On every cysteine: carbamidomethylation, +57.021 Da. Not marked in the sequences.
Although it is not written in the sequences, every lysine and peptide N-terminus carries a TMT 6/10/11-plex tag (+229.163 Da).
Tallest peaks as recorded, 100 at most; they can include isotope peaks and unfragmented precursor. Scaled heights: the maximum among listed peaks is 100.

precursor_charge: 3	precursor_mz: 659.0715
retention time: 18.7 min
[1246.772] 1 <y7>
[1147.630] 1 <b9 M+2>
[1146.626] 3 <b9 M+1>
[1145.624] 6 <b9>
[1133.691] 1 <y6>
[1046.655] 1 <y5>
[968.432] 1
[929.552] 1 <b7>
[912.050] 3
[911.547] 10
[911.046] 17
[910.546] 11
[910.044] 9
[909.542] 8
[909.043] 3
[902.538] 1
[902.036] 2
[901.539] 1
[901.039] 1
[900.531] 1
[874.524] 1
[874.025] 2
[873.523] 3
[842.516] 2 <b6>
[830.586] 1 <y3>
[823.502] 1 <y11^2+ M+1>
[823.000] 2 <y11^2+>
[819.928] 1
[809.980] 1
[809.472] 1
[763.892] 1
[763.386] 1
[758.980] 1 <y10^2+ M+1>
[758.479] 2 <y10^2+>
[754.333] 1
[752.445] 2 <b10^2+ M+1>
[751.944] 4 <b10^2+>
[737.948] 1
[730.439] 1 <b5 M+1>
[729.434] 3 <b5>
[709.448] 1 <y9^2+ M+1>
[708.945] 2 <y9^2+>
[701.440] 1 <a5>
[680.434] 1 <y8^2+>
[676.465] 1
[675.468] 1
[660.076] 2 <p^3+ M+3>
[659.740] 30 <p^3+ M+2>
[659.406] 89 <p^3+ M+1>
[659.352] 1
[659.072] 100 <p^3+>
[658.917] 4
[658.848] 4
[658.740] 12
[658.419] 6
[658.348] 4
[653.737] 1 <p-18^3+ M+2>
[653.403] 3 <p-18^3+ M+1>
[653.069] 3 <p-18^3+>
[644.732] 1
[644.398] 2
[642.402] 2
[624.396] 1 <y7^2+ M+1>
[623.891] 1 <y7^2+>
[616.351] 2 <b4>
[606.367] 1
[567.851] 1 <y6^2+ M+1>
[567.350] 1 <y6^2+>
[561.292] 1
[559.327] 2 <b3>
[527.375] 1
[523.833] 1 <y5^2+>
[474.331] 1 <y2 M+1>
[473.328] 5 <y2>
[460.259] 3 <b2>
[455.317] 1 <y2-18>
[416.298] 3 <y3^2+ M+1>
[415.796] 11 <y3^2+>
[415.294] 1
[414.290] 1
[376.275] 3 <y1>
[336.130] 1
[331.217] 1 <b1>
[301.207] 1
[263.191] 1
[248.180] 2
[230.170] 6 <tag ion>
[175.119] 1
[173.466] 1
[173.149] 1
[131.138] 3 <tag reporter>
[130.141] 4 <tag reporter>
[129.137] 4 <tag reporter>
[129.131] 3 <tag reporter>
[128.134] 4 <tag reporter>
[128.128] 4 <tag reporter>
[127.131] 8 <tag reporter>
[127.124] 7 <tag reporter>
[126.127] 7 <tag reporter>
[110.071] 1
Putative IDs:
#1 TEVGILSTDKPK (very high)
Mods: only the fixed ones
Monoisotopic mass: 1974.1970 Da
Mass error: -2.2 ppm
Explained intensity: 73%
Bond coverage: 10 of 11
Source protein: Protein PBN1 (CTHT_0022750, G0S4G7)
Position in protein: 209-220
Neutral mass: 1974.193 Da
Residues whose order the peaks leave open: T8-D9

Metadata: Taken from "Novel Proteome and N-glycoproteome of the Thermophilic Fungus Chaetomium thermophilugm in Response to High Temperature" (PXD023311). This one is from Thermochaetoides thermophila. The sample: strain: CGMCC 3.17990; material: mycelium; medium: CCM medium; time: 3 days growth; temperature: 30, 50 and 55 °C mixed in one TMT set; fraction: 8. Digestion protease: trypsin. Tandem mass spectra were obtained on Q Exactive Plus by means of HCD fragmentation.